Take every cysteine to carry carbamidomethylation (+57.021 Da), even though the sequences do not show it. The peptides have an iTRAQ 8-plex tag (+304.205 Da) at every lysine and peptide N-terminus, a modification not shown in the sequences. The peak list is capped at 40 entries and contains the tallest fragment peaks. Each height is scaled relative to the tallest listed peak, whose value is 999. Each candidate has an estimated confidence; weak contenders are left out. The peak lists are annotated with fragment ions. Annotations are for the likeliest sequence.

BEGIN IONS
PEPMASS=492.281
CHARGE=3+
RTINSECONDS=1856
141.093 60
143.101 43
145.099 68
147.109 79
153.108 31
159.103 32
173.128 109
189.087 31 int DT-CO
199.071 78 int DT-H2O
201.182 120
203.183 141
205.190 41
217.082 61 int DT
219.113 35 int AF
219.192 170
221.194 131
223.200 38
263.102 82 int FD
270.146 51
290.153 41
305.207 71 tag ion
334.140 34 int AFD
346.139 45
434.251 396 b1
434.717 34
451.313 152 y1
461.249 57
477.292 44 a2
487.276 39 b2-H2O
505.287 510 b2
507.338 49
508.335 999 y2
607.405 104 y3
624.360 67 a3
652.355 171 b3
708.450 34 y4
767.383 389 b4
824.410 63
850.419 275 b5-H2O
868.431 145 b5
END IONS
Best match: EAFDTVGK, secure
Intensity explained: 73%; Backbone bonds with an ion: 7 of 7

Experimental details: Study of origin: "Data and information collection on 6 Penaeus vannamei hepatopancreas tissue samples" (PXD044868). Organism of origin: Penaeus vannamei. The sample: material: hepatopancreas; treatment: white spot syndrome virus infection; time: 12 h post infection. The proteins were cleaved with trypsin. Tandem mass spectra were obtained on Q Exactive HF.